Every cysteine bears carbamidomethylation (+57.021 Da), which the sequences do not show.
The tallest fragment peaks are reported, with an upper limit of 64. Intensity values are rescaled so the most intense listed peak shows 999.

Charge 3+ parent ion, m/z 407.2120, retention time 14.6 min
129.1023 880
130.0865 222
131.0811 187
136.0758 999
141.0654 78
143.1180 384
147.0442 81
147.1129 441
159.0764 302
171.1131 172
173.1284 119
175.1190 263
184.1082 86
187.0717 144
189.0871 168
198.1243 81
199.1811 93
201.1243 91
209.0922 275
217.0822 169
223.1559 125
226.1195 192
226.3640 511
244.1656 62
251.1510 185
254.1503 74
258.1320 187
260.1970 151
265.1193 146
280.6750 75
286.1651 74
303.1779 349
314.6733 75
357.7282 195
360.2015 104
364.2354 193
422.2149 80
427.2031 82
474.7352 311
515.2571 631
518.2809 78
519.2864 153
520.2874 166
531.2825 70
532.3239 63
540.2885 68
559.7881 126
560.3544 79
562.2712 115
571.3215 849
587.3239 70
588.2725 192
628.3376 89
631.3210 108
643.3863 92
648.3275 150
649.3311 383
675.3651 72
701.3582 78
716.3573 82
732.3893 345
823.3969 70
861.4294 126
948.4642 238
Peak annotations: y1 +K (147.1129); y2 +L (260.1970); y5++ +GDK (280.6750); y6 +D (675.3651); y7 +G (732.3893); y8 +E (861.4294); y9 +S (948.4642); y9++ (474.7352); y10++ +L (531.2825); y11++ +G (559.7881); b2 +TG (159.0764); y1-H2O (129.1023); y1-NH3 (130.0865); y8-H2O++ (422.2149); b2-H2O (141.0654); b3-H2O (254.1503); a2 (131.0811); a3 (244.1656)
Best hit: TGLSEGDGDKLK - 99%
Theoretical neutral mass: 1218.6092 Da; Share of listed intensity explained: 30%; Cleavages seen: 9 of 11; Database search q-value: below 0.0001; Taxon: Homo sapiens; Measured neutral mass: 1218.614 Da

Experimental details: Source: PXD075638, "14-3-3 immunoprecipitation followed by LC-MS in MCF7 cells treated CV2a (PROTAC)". Source organism: Homo sapiens. Conditions of this sample: strain: MCF7; material: cells; extract: pan-14-3-3 immunoprecipitation. Digestion of the proteins employed trypsin. Precursors were fragmented using HCD; instrument: Orbitrap Exploris 480.